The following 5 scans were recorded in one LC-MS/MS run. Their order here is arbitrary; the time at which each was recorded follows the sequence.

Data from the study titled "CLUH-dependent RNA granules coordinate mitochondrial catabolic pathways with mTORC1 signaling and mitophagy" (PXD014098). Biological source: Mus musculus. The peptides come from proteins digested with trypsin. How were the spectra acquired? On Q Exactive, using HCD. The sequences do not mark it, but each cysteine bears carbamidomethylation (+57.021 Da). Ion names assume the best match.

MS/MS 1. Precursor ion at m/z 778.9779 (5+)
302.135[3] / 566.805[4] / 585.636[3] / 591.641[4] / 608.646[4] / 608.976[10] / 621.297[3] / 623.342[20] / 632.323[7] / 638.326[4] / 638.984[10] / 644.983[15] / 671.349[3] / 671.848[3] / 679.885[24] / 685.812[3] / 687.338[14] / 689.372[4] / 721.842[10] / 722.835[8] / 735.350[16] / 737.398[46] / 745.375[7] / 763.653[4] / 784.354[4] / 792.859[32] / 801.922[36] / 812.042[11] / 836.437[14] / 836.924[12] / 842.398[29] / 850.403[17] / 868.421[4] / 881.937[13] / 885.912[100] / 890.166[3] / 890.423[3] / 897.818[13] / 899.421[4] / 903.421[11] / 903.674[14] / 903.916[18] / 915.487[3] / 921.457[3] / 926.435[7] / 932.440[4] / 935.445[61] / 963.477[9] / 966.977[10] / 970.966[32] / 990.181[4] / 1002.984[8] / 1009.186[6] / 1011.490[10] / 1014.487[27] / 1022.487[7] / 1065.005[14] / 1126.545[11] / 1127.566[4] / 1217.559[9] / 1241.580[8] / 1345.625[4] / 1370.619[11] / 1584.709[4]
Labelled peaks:
- 687.338: y5+
- 850.403: y6+ +Y
- 963.477: y7+ +I
- 1126.545: y8+ +Y
- 1241.580: y9+ +D
- 621.297: y9++
- 1370.619: y10+ +E
- 685.812: y10++
- 735.350: y11++ +V
- 1584.709: y12+ +D
- 792.859: y12++
- 842.398: y13++ +V
- 885.912: y14++ +S
- 935.445: y15++ +V
- 970.966: y16++ +A
- 1014.487: y17++ +S
- 1065.005: y18++ +T
- 689.372: b5+
- 566.805: b9++
- 623.342: b10++ +I
- 679.885: b11++ +L
- 737.398: b12++ +D
- 801.922: b13++ +E
- 881.937: b14++ +C
- 1011.490: b17++ +TSA
- 784.354: y12-NH3++
- 926.435: y15-H2O++
- 966.977: b16-H2O++
- 1002.984: b17-NH3++
- 302.135: SVD internal
Top candidate: LFYHKPQFAILDECTSAVSVDVEDYIYSHCRK (very strong)
Recorded at 180.1 min

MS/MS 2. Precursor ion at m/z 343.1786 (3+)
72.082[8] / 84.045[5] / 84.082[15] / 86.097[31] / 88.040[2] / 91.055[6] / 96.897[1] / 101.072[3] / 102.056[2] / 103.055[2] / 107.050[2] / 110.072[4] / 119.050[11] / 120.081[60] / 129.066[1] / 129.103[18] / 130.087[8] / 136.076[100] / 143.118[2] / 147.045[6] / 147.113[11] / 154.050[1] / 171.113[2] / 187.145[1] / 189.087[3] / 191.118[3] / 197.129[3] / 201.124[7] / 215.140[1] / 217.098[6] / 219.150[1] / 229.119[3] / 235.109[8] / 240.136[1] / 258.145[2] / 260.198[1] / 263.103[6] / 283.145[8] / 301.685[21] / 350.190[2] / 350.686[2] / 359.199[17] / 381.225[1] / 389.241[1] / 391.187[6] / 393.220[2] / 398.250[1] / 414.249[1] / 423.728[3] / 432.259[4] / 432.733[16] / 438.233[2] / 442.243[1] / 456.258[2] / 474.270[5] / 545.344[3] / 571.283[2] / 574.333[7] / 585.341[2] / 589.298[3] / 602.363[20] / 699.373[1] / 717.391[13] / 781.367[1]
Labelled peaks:
- 147.113: y1+ +K
- 432.259: y3+ +RE
- 545.344: y4+ +L
- 602.363: y5+ +G
- 301.685: y5++
- 717.391: y6+ +D
- 359.199: y6++
- 432.733: y7++ +F
- 129.103: y1-H2O+
- 130.087: y1-NH3+
- 258.145: y2-H2O+
- 414.249: y3-H2O+
- 585.341: y5-NH3+
- 350.190: y6-H2O++
- 350.686: y6-NH3++
- 423.728: y7-H2O++
- 283.145: a2+
- 143.118: GL-CO internal
- 171.113: GL internal
- 235.109: FD-CO internal
- 263.103: FD internal
- 442.243: DGLR internal
- 456.258: GLRE internal
- 84.045: imm E-H2O
- 84.082: imm K-NH3
- 86.097: imm L/I
- 88.040: imm D
- 102.056: imm E
- 120.081: imm F
- 136.076: imm Y
Top candidate: YFDGLREK (very strong)
Recorded at 53.8 min

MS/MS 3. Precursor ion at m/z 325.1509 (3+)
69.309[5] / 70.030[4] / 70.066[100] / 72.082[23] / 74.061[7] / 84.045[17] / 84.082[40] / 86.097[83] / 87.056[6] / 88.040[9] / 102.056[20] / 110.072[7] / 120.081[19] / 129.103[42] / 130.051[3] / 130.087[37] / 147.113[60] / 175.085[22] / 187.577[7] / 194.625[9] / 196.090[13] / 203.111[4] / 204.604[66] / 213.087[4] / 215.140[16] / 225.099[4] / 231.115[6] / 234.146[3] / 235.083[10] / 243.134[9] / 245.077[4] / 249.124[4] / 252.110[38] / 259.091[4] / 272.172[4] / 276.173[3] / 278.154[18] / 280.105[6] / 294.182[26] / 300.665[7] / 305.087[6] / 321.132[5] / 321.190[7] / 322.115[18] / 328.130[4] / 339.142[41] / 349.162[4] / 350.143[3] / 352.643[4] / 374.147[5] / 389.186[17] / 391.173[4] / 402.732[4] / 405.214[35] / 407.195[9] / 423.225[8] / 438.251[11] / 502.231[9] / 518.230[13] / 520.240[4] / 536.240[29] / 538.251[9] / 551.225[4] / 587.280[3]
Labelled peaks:
- 147.113: y1+ +K
- 74.061: y1++
- 294.182: y2+ +F
- 423.225: y3+ +E
- 538.251: y4+ +D
- 252.110: b2+ +NH
- 339.142: b3+ +S
- 551.225: b5+ +PD
- 129.103: y1-H2O+
- 130.087: y1-NH3+
- 276.173: y2-H2O+
- 405.214: y3-H2O+
- 203.111: y3-H2O++
- 520.240: y4-H2O+
- 235.083: b2-NH3+
- 321.132: b3-H2O+
- 322.115: b3-NH3+
- 87.056: a1+
- 213.087: PD internal
- 225.099: HS internal
- 245.077: DE internal
- 70.066: imm P
- 84.045: imm E-H2O
- 84.082: imm K-NH3
- 88.040: imm D
- 102.056: imm E
- 110.072: imm H
- 120.081: imm F
Top candidate: NHSPDEFK (very strong)
Recorded at 18.4 min

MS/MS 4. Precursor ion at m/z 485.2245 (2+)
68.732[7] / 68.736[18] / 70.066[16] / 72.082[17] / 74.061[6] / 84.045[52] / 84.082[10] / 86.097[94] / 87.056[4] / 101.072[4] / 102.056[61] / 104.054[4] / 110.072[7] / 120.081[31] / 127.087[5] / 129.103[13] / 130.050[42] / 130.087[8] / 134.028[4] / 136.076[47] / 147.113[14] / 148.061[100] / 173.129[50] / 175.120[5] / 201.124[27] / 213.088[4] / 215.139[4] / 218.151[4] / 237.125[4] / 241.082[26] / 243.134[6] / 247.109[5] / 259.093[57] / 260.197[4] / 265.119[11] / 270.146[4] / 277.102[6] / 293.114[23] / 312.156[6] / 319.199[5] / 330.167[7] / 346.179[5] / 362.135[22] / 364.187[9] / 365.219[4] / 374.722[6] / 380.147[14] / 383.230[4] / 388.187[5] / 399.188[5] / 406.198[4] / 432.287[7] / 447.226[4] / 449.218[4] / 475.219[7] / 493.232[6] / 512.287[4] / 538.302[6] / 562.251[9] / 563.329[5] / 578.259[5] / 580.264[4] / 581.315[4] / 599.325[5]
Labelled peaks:
- 148.061: y1+ +E
- 277.102: y2+ +E
- 201.124: b2+ +SL
- 364.187: b3+ +Y
- 493.232: b4+ +E
- 580.264: b5+ +S
- 130.050: y1-H2O+
- 259.093: y2-H2O+
- 346.179: b3-H2O+
- 475.219: b4-H2O+
- 562.251: b5-H2O+
- 173.129: a2+
- 215.139: IE-CO internal
- 243.134: IE internal
- 265.119: YE-CO internal
- 293.114: YE internal
- 312.156: ESI-H2O internal
- 330.167: ESI internal
- 362.135: YES-H2O internal
- 380.147: YES internal
- 388.187: LYE-H2O internal
- 406.198: LYE internal
- 84.045: imm E-H2O
- 86.097: imm L/I
- 102.056: imm E
- 136.076: imm Y
Top candidate: SLYESIEE (very strong)
Recorded at 92.7 min

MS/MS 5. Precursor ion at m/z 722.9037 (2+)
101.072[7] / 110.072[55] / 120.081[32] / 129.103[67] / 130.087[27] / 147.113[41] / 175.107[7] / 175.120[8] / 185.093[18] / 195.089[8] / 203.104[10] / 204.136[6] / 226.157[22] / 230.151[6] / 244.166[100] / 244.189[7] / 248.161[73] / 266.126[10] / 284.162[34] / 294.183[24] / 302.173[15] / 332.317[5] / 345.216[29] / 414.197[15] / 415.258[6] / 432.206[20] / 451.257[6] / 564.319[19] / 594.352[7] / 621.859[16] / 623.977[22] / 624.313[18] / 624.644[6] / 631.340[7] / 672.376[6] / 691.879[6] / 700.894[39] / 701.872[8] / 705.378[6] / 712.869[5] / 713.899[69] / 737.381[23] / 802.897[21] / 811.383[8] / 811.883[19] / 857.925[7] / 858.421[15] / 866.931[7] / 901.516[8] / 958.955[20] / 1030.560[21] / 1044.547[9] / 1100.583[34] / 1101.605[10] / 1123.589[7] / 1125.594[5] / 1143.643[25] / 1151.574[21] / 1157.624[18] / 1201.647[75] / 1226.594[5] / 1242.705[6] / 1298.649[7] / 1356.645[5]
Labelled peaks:
- 147.113: y1+ +K
- 244.166: y2+ +P
- 345.216: y3+ +T
- 901.516: y8+
- 451.257: y8++
- 1030.560: y9+ +E
- 1143.643: y10+ +I
- 1242.705: y11+ +V
- 621.859: y11++
- 672.376: y12++ +T
- 203.104: b2+ +TT
- 302.173: b3+ +V
- 415.258: b4+ +I
- 1100.583: b10+
- 1201.647: b11+ +T
- 129.103: y1-H2O+
- 130.087: y1-NH3+
- 226.157: y2-H2O+
- 185.093: b2-H2O+
- 284.162: b3-H2O+
- 175.107: a2+
- 713.899: precursor-H2O++
Top candidate: TTVIEGRITETPK (very strong)
Recorded at 64.8 min